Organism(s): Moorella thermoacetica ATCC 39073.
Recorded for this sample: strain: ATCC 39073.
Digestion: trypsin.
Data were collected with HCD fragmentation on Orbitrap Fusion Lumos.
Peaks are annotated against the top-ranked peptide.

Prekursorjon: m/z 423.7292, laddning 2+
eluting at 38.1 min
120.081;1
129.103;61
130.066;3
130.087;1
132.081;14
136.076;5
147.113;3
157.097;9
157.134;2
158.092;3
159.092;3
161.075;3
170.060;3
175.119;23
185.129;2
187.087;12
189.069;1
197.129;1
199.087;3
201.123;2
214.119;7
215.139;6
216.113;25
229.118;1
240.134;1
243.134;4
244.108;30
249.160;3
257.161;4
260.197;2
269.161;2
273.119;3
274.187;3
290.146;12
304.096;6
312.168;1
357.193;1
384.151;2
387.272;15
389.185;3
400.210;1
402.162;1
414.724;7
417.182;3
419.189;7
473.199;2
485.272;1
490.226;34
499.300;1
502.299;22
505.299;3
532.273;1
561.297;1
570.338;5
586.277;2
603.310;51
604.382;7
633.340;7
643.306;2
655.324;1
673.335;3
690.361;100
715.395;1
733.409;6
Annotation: y1 at 175.119, y2 at 274.187, y3 at 387.272, y4 at 502.299, y5 at 633.340, y6 at 690.361, b2 at 157.097, b3 at 214.119, y1-NH3 at 158.092, y2-NH3 at 257.161, y4-NH3 at 485.272, y6-NH3 at 673.335, a2 at 129.103, p-H2O²⁺ at 414.724, internal GM-CO at 161.075, internal GM at 189.069, internal DI-CO at 201.123, internal DI at 229.118, internal GMD at 304.096, internal GMDI at 417.182
Interpretation: GVGMDIVR
ID confidence: 99%
Theoretical neutral mass: 845.4429 Da
Precursor mass error: +1.1 ppm
Matched intensity: 50%
Order not fixed by the main ion series: G1-V2
Likely co-fragmented peptide: GWLAEDR (2+), giving b2 at 244.108, y2 at 290.146, b3 at 357.193, y3 at 419.189, y4 at 490.226, y5 at 603.310